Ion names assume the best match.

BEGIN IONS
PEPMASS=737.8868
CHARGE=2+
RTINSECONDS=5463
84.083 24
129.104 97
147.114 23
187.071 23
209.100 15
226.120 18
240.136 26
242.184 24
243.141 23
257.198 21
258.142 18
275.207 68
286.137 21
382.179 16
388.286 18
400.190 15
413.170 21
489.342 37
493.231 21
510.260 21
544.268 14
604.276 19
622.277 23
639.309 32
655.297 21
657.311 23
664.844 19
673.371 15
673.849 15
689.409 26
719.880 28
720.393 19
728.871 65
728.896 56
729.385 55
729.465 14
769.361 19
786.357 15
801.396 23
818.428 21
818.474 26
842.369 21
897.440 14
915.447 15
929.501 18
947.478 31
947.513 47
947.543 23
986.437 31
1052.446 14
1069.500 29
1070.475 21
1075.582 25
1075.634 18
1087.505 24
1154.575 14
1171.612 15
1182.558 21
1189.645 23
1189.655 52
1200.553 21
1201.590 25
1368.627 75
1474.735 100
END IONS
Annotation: 147.114 is y1, 275.207 is y2, 388.286 is y3, 489.342 is y4, 689.409 is y6, 818.474 is y7, 947.513 is y8, 1075.582 is y9, 1189.645 is y10, 673.371 is y12^2, 187.071 is b2, 286.137 is b3, 400.190 is b4, 657.311 is b6, 786.357 is b7, 986.437 is b9, 1087.505 is b10, 1200.553 is b11, 664.844 is b12^2, 129.104 is y1-H2O, 257.198 is y2-H2O, 929.501 is y8-H2O, 1171.612 is y10-H2O, 382.179 is b4-H2O, 510.260 is b5-H2O, 639.309 is b6-H2O, 1069.500 is b10-H2O, 1070.475 is b10-NH3, 1182.558 is b11-H2O, 258.142 is a3, 728.896 is p-H2O^2, 729.385 is p-NH3^2, 242.184 is int(IK)
Likeliest peptide: EGVNKEEAETIKK - high, 99%
Elemental formula: C62H107N17O24
Theoretical neutral mass: 1473.7675 Da
Matched intensity: 53%
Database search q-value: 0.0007
Protein match: Large ribosomal subunit protein bL12 (rplL, P55834)
Protein positions: 101-113

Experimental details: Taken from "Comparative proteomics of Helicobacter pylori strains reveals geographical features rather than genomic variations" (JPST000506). Sample conditions: organism: Helicobacter pylori. Cleavage enzyme: trypsin.